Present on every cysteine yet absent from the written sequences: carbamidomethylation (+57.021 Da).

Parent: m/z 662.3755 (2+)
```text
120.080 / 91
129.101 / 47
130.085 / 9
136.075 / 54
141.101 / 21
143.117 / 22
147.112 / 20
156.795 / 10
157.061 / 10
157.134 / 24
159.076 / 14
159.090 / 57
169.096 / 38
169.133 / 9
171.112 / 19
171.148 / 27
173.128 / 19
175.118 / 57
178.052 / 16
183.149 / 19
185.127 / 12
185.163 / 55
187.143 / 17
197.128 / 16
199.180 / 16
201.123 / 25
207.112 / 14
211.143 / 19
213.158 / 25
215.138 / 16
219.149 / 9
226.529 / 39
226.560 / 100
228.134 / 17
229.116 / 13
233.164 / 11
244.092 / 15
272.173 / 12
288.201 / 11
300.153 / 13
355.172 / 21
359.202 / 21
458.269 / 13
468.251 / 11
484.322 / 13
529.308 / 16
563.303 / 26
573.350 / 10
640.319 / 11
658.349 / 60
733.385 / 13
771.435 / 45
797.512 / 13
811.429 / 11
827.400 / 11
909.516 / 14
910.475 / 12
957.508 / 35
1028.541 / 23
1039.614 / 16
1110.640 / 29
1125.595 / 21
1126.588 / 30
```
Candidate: VVPAWLEAVPSR
Posterior probability: 0.99
Calculated mass: 1322.7347 Da
Backbone bonds with an ion: 9 of 11
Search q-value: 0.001
Order not shown by the fragments: P10-S11
Peaks accounted for:
```text
120.080 / 91 <?>
129.101 / 47 <?>
130.085 / 9 <?>
136.075 / 54 <?>
141.101 / 21 <?>
143.117 / 22 <?>
147.112 / 20 <?>
156.795 / 10 <?>
157.061 / 10 <?>
157.134 / 24 <?>
159.076 / 14 <?>
159.090 / 57 <W immonium>
169.096 / 38 <?>
169.133 / 9 <?>
171.112 / 19 <?>
171.148 / 27 <a2>
173.128 / 19 <?>
175.118 / 57 <y1>
178.052 / 16 <?>
183.149 / 19 <?>
185.127 / 12 <?>
185.163 / 55 <?>
187.143 / 17 <?>
197.128 / 16 <?>
199.180 / 16 <?>
201.123 / 25 <?>
207.112 / 14 <?>
211.143 / 19 <?>
213.158 / 25 <?>
215.138 / 16 <?>
219.149 / 9 <?>
226.529 / 39 <?>
226.560 / 100 <?>
228.134 / 17 <?>
229.116 / 13 <?>
233.164 / 11 <?>
244.092 / 15 <?>
272.173 / 12 <?>
288.201 / 11 <?>
300.153 / 13 <int EAV>
355.172 / 21 <int PAW>
359.202 / 21 <y3>
458.269 / 13 <y4>
468.251 / 11 <?>
484.322 / 13 <?>
529.308 / 16 <y5>
563.303 / 26 <y10(2+)>
573.350 / 10 <?>
640.319 / 11 <?>
658.349 / 60 <y6>
733.385 / 13 <?>
771.435 / 45 <y7>
797.512 / 13 <?>
811.429 / 11 <?>
827.400 / 11 <?>
909.516 / 14 <?>
910.475 / 12 <?>
957.508 / 35 <y8>
1028.541 / 23 <y9>
1039.614 / 16 <?>
1110.640 / 29 <?>
1125.595 / 21 <y10>
1126.588 / 30 <?>
```

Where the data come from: Experimental condition: material: tomb wall material. The protease used was trypsin. Data acquired on Orbitrap Exploris 480.